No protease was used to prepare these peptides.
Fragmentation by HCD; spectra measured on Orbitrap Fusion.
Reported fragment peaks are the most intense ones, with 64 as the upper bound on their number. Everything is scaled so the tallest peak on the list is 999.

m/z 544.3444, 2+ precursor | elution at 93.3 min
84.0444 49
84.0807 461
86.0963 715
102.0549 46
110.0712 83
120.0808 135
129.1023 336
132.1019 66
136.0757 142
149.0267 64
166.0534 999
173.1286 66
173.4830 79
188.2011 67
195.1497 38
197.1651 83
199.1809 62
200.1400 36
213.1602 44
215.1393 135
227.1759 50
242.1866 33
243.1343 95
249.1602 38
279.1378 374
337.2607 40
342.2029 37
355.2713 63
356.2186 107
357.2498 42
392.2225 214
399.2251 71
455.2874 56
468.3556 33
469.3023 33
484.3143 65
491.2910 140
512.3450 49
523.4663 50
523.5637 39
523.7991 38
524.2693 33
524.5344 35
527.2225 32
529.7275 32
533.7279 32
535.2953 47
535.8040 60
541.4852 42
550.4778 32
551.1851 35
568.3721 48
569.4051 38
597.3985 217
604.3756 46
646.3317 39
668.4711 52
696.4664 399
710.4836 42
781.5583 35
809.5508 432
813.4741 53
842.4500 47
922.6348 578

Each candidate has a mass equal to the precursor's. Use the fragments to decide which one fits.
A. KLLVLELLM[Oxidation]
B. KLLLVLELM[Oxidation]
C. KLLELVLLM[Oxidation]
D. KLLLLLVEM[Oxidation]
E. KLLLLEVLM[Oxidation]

C fits best.

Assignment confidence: 99%
Marked peaks: 166.0534 (y1), 86.0963 (L/I immonium), 922.6348 (b8), 84.0807 (K-NH3 immonium), 809.5508 (b7), 696.4664 (b6), 279.1378 (y2), 597.3985 (b5), 392.2225 (y3), 491.2910 (y4), 215.1393 (y2-CH4SO), 356.2186 (internal-LLE), 243.1343 (internal-LE), 484.3143 (b4), 355.2713 (b3), 199.1809 (internal-LL-CO), 455.2874 (internal-LELV), 668.4711 (a6), 227.1759 (internal-LL), 84.0444 (E-H2O immonium), 512.3450 (precursor-CH4SO²⁺), 102.0549 (E immonium), 604.3756 (y5), 213.1602 (internal-LV), 337.2607 (b3-H2O), 569.4051 (a5), 342.2029 (internal-ELV), 781.5583 (a7), 242.1866 (b2), 469.3023 (internal-LLEL)